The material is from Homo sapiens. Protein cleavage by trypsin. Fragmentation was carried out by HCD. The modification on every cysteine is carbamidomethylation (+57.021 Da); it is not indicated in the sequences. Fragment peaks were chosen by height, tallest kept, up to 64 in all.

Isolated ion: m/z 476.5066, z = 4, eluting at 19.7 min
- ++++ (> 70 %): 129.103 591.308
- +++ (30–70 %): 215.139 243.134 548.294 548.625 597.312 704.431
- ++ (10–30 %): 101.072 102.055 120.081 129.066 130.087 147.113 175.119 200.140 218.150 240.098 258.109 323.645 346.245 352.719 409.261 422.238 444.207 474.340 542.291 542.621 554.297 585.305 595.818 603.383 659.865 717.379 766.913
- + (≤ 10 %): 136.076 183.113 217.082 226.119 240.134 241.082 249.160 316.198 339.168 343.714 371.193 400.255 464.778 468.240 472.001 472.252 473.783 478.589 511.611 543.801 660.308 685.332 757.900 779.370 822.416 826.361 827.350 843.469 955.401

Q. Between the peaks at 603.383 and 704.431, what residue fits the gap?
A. Peak-to-peak difference 101.048; matches threonine (T), residue mass 101.048.

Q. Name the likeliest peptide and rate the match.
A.
- IEQVDKEDEITEKKAK (0.99)

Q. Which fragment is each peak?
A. 101.07 (Imm-Q), 102.06 (Imm-E), 129.10 (y1-18), 130.09 (y1-17), 147.11 (y1), 200.14 (y2-18), 215.14 (a2), 218.15 (y2), 240.10 (internal EQ-18), 243.13 (b2), 258.11 (internal EQ), 343.71 (y6-18^2), 346.25 (y3), 352.72 (y6^2), 371.19 (b3), 400.26 (y7-18^2), 409.26 (y7^2), 464.78 (y8-18^2), 472.00 (precursor-18^4), 472.25 (precursor-17^4), 473.78 (y8^2), 474.34 (y4), 478.59 (y12^3), 511.61 (y13^3), 554.30 (y14^3), 595.82 (y10^2), 597.31 (y15^3), 603.38 (y5), 659.87 (y11^2), 704.43 (y6), 717.38 (y12^2), 766.91 (y13^2)